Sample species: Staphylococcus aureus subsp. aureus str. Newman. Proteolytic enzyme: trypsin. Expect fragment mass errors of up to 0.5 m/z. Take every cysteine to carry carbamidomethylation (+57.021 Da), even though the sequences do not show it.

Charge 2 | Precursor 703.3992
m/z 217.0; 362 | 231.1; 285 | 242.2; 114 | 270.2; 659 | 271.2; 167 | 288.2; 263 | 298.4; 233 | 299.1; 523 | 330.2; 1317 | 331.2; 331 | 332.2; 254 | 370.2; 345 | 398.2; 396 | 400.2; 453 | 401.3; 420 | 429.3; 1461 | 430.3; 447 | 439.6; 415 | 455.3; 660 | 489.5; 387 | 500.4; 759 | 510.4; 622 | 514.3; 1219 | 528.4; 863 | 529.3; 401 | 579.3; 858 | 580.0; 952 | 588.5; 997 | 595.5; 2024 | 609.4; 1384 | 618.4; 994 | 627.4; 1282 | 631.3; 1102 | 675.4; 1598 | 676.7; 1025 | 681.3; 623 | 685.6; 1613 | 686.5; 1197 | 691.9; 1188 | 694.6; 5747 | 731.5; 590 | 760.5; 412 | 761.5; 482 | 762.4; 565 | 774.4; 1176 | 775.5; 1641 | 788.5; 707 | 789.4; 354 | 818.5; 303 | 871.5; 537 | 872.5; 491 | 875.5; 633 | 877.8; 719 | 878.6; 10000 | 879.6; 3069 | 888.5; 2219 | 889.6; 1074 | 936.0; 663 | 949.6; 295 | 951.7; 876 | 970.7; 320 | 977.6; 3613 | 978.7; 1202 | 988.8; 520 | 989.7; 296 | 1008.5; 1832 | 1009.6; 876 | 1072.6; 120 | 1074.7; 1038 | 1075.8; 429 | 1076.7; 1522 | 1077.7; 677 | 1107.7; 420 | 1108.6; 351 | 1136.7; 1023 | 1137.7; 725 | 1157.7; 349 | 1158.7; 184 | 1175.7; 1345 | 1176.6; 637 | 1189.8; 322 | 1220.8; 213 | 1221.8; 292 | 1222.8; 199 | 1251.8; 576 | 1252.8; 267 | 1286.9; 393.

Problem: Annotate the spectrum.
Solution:
m/z 270.2: y2
m/z 878.6: y7
m/z 977.6: y8
m/z 489.5: y8^2
m/z 1076.7: y9
m/z 1189.8: y10
m/z 595.5: y10^2
m/z 217.0: b2
m/z 330.2: b3
m/z 429.3: b4
m/z 528.4: b5
m/z 1136.7: b10
m/z 1251.8: b11
m/z 510.4: b5-H2O
m/z 500.4: a5
m/z 694.6: p-H2O^2
m/z 430.3: b4 isotope
m/z 529.3: b5 isotope
m/z 879.6: y7 isotope
m/z 978.7: y8 isotope
m/z 1077.7: y9 isotope
m/z 1137.7: b10 isotope
m/z 1252.8: b11 isotope

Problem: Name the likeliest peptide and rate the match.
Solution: SEIVVPIFK[Label:13C(6)15N(2)]DDK[Label:13C(6)15N(2)] - confident

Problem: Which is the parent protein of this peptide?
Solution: Uncharacterized protein (NWMN_1612, A0A0H3K914), residues 108 to 119.